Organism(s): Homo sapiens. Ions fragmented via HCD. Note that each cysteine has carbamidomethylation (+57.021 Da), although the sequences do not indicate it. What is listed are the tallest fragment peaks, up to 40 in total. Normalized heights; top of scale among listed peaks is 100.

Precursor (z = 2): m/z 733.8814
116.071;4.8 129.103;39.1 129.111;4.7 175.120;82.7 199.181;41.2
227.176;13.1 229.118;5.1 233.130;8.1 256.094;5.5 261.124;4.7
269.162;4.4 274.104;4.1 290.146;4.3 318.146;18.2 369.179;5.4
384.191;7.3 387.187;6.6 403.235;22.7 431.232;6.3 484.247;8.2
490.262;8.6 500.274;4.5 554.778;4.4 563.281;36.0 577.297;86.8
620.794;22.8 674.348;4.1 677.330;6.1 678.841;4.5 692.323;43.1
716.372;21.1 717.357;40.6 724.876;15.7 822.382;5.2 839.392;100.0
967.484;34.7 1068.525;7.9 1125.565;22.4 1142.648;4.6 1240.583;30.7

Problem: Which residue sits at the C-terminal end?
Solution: That is arginine (R).

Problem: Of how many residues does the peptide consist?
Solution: The peptide is 13 residues long.

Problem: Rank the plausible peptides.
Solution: LLDGTKFDSSLDR
P(correct): 99%

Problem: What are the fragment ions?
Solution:
175.12 → y1
199.18 → a2
227.18 → b2
229.12 → internal LD
256.09 → internal DGT-H2O
274.10 → internal DGT
290.15 → y2
387.19 → internal LDGT
403.24 → y3
484.25 → y8++
490.26 → y4
500.27 → b5
563.28 → y10++
577.30 → y5
620.79 → y11++
677.33 → y12++
692.32 → y6
724.88 → prec-H2O++
839.39 → y7
967.48 → y8
1068.53 → y9
1125.57 → y10
1240.58 → y11

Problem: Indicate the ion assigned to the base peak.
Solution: It is y7 at m/z 839.392: the last 7 residues (FDSSLDR), charge 1+.